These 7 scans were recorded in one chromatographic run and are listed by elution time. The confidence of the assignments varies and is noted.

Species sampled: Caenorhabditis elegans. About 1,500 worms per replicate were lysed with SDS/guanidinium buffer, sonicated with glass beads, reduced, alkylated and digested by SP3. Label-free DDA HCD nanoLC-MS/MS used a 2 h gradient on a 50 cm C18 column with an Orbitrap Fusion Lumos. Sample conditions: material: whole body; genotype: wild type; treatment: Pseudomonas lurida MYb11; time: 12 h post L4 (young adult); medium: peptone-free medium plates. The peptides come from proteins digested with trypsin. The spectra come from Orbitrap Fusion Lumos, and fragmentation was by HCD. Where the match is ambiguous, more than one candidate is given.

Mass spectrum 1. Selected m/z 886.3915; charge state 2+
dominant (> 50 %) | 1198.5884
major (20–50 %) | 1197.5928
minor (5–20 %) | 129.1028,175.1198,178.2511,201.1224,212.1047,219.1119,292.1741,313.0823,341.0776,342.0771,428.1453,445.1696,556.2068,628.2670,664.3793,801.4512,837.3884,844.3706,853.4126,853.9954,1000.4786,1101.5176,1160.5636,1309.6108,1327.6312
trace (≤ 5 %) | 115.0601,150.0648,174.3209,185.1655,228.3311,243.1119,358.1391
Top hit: SDNQEPTFSFTN(deam)VER 0.80
What each peak is:
1198.5884 y10
853.4126 y7
175.1198 y1
1327.6312 y11
1101.5176 y9
1309.6108 y11-H2O
1000.4786 y8
428.1453 b4-NH3
445.1696 b4
556.2068 b5-H2O
358.1391 internal DNQ
243.1119 internal NQ

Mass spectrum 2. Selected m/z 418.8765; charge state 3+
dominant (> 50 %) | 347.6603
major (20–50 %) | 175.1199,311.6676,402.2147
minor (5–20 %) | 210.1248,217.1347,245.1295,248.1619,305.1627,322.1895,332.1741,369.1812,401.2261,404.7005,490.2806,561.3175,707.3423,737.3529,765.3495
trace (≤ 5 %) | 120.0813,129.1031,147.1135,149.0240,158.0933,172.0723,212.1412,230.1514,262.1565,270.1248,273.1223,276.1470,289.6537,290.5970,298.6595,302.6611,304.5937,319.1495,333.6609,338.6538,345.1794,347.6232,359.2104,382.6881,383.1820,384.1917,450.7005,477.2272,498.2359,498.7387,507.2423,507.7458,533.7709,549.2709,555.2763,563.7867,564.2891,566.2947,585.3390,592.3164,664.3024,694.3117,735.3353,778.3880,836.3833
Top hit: GAIISVDAAPFR + a calcium ion in place of two protons (+37.947 Da) (site open) 0.90
What each peak is:
175.1199 y1
402.2147 y3-NH3
490.2806 y4
322.1895 y2
561.3175 y5
305.1627 y2-NH3
210.1248 y3(2+)
737.3529 a8
765.3495 b8
507.7458 y9(2+) iso1
450.7005 y8(2+)
564.2891 y10(2+) iso1
507.2423 y9(2+)
563.7867 y10(2+)
158.0933 y1-NH3
498.7387 y9-H2O(2+) iso1
694.3117 b7
120.0813 immonium F
498.2359 y9-H2O(2+)
555.2763 y10-NH3(2+)
836.3833 b9

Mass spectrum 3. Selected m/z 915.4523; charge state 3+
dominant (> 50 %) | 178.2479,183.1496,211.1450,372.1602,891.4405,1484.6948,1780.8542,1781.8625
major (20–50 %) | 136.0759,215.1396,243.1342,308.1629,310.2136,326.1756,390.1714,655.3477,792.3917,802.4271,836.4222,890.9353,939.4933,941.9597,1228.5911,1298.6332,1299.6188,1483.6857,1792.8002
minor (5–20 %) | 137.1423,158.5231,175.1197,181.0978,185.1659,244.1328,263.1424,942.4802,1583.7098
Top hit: ELM(ox)PIVYTPTVGQAC(cam)QHFGFIYR as its M+1 isotope 0.90
What each peak is:
1781.8625 y15 iso1
891.4405 y15(2+) iso1
372.1602 b3-H2O
1484.6948 y12 iso1
1780.8542 y15
1483.6857 y12
890.9353 y15(2+)
310.2136 internal PIV
939.4933 y7
1298.6332 y10
215.1396 a2
390.1714 b3
136.0759 immonium Y
802.4271 y6
243.1342 b2
655.3477 y5
175.1197 y1

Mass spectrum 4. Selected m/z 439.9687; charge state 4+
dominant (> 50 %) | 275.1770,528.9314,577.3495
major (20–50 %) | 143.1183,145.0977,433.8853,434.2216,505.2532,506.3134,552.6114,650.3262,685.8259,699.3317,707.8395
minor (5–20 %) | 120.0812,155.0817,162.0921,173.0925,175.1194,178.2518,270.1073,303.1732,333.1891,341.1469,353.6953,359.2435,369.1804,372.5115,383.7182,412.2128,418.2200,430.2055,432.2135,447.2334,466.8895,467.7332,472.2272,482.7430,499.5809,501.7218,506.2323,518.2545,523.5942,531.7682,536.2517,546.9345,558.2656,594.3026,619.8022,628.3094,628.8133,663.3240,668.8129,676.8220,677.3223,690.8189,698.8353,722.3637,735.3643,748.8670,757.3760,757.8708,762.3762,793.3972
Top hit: TAAVDALLIEQFNTGR plus a calcium ion in place of two protons (+37.947 Da), site not determined 0.90
What each peak is:
145.0977 a2
707.8395 y12(2+)
650.3262 y11(2+)
699.3317 y12-NH3(2+)
173.0925 b2
558.2656 y9(2+)
447.2334 y4
757.8708 y13(2+) iso1
175.1194 y1
757.3760 y13(2+)
430.2055 y4-NH3
120.0812 immonium F
333.1891 y3
698.8353 y12-H2O(2+)
594.3026 y5
748.8670 y13-NH3(2+)
501.7218 y8(2+)
722.3637 y6
155.0817 b2-H2O

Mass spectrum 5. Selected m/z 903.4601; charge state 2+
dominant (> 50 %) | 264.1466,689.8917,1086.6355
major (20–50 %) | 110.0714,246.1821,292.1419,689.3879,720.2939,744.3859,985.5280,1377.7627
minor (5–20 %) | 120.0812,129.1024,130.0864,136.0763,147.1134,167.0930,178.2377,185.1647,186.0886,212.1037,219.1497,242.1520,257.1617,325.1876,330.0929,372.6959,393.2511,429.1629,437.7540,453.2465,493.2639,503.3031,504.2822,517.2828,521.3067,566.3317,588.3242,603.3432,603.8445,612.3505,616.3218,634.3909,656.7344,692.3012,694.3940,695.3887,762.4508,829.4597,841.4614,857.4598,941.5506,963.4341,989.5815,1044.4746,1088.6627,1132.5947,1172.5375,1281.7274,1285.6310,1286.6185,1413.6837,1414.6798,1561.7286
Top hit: C(pyrocam)WVPGHPNIQLQFVK 0.75
What each peak is:
1086.6355 y9
292.1419 internal PGH
689.3879 y12(2+)
1377.7627 y12
246.1821 y2
720.2939 b6
110.0714 immonium H
147.1134 y1
1172.5375 b10
330.0929 b2
692.3012 a6
612.3505 y10(2+)
1414.6798 b12 iso1
429.1629 b3
566.3317 internal PNIQL
1413.6837 b12
521.3067 y4
634.3909 y5
393.2511 y3
453.2465 internal PNIQ
129.1024 y1-H2O
120.0812 immonium F
1285.6310 b11
694.3940 internal PNIQLQ
212.1037 internal PN
325.1876 internal PNI
616.3218 internal PGHPNI
1044.4746 b9
504.2822 y4-NH3
989.5815 y8
130.0864 y1-NH3
603.8445 y10-NH3(2+)
517.2828 internal QLQF
503.3031 y4-H2O
762.4508 y6
242.1520 internal IQ

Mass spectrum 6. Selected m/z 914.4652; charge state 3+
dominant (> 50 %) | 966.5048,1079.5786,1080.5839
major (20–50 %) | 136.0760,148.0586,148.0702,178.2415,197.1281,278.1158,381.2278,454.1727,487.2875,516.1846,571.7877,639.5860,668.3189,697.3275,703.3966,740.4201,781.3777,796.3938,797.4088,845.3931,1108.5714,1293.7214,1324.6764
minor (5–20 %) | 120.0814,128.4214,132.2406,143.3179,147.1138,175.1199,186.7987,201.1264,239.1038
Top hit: QM(ox)EQAGAILTTSEATILGLVGGSDHPK as its M+1 isotope 0.90
What each peak is:
966.5048 y10
1080.5839 y11 iso1
1079.5786 y11
845.3931 b8
697.3275 y7
796.3938 y8
516.1846 b4-NH3
1293.7214 y13
381.2278 y3
147.1138 y1

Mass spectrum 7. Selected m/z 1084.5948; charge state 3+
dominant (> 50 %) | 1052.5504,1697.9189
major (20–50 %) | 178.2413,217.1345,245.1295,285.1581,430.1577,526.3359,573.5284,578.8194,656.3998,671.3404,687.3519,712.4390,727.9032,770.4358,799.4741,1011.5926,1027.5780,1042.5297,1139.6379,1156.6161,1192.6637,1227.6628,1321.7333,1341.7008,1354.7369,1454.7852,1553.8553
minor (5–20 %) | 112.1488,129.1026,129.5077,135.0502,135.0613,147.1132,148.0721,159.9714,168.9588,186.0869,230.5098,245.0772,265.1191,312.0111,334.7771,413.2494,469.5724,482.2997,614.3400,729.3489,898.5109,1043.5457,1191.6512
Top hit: KGQVLSVSIDEANLVPFVTNQLQNPDLALK as its M+1 isotope 0.99
What each peak is:
1697.9189 y15
656.3998 y6
245.1295 internal PF
217.1345 internal PF-CO
578.8194 b11(2+)
712.4390 b7
727.9032 b14(2+)
770.4358 y7
1027.5780 b10
1341.7008 b13
1227.6628 b12
526.3359 b5
1553.8553 b15
1454.7852 b14
1354.7369 y12
430.1577 internal DEAN
1139.6379 y10
1011.5926 y9
1156.6161 b11
799.4741 b8
285.1581 internal GQV
687.3519 internal PFVTNQ
129.1026 y1-H2O
898.5109 y8
413.2494 b4
614.3400 b12(2+)
245.0772 internal DE
186.0869 internal GQ
147.1132 y1